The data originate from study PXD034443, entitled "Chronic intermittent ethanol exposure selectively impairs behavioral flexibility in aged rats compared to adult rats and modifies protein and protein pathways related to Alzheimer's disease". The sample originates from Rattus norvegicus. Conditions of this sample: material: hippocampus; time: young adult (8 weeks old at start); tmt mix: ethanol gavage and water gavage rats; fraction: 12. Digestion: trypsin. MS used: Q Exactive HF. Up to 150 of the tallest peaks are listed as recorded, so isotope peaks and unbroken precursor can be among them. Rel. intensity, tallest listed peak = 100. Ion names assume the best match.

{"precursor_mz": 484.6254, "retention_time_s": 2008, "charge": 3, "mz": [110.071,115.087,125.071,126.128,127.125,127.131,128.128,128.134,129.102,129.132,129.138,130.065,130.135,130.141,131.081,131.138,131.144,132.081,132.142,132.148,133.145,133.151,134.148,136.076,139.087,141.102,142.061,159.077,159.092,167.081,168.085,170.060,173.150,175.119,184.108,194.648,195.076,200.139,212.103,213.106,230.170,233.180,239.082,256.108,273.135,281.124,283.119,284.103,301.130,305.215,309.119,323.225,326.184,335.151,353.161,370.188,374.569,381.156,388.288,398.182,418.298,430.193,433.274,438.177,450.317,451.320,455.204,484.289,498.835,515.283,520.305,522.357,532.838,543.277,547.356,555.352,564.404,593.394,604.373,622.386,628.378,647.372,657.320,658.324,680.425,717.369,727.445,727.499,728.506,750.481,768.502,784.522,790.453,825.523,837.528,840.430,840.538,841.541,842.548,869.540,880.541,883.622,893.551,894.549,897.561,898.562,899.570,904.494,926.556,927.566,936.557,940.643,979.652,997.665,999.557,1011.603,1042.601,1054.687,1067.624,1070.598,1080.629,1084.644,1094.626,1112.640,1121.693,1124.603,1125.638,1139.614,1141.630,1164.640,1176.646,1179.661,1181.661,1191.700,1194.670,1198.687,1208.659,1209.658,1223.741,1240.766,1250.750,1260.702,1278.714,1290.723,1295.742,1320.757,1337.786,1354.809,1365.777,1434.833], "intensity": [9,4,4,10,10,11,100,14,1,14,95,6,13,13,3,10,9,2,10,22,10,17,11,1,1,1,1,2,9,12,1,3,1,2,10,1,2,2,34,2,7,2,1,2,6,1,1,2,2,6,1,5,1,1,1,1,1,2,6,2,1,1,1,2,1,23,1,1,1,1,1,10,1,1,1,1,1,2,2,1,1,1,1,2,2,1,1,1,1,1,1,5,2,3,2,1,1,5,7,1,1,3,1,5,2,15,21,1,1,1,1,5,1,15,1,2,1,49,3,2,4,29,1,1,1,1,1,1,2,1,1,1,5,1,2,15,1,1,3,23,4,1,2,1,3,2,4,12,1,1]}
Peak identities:
mz,ion
126.128,reporter
127.125,reporter
127.131,reporter
128.128,reporter
128.134,reporter
129.132,reporter
129.138,reporter
130.135,reporter
130.141,reporter
131.138,reporter
131.144,reporter
132.142,reporter
132.148,reporter
133.145,reporter
133.151,reporter
134.148,reporter
159.092,imm W
184.108,a2+
195.076,b2-NH3+
212.103,b2+
213.106,b2+ isotope
273.135,internal-NW-CO
301.130,internal-NW
305.215,tag ion
370.188,a3+
381.156,b3-NH3+
398.182,b3+
438.177,b4-NH3+
451.320,y1+
455.204,b4+
547.356,internal-GGK(tmtpro)
604.373,internal-GGGK(tmtpro)
883.622,y2+
940.643,y3+
979.652,y4-H2O+
997.665,y4+
1054.687,y5+
1223.741,y6-NH3+
1240.766,y6+
1337.786,y7-NH3+
1354.809,y7+
Candidate sequences:
1. PNWGGGK(tmtpro)K(tmtpro) - 0.99
Precursor error: +0.1 ppm | Share of listed intensity explained: 67% | Cleavages seen: 7 of 7 | Protein: Cysteine and glycine-rich protein 1 (Csrp1, P47875) | Location: 2-9 | Species: Rattus norvegicus